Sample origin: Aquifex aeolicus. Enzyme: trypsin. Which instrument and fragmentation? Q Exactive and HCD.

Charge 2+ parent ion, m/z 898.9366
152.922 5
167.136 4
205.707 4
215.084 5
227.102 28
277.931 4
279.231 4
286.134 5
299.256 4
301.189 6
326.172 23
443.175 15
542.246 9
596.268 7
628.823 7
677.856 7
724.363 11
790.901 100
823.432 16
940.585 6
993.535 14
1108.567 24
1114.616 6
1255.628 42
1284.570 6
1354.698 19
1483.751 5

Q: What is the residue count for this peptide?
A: 15 residues long.

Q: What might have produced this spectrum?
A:
1. TDPEVFDAVVKEYER [secure, 99%]

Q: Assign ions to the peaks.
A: 790.901 = y13++, 1255.628 = y10, 227.102 = internal-PE, 1108.567 = y9, 326.172 = internal-PEV, 1354.698 = y11, 823.432 = y6, 443.175 = b4, 993.535 = y8, 724.363 = y5, 542.246 = b5, 677.856 = y11++, 596.268 = y4, 1483.751 = y12